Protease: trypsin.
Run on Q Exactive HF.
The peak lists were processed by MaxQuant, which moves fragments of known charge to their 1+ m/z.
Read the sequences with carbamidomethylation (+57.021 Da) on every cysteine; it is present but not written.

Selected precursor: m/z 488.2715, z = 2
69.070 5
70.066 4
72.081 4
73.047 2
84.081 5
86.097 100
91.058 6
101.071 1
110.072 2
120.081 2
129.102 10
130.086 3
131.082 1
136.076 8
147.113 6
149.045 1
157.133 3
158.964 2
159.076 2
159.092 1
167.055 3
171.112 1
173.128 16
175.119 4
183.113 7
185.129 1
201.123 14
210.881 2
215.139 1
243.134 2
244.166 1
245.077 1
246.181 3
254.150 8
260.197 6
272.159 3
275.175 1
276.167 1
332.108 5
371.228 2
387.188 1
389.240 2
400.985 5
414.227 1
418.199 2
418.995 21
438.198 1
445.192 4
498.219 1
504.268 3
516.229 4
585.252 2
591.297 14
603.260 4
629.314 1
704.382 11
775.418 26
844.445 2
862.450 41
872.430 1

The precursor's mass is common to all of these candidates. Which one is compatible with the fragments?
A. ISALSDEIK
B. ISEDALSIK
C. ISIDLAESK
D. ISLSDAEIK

Chosen: A (ISALSDEIK).

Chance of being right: 99%
Peak annotations:
mz,ion
86.097,imm. L/I
862.450,y8
775.418,y7
173.128,a2
201.123,b2
591.297,y5
704.382,y6
129.102,y1-H2O
254.150,b3-H2O
183.113,b2-H2O
260.197,y2
147.113,y1
332.108,internal SDE
84.081,imm. K-NH3
445.192,internal LSDE
157.133,internal AL-CO
272.159,b3
130.086,y1-NH3
504.268,y4
371.228,y3-H2O
389.240,y3
844.445,y8-H2O
243.134,internal EI
159.076,internal SA
185.129,internal AL
387.188,internal ALSD
244.166,a3
215.139,internal EI-CO
245.077,internal DE
131.082,internal SA-CO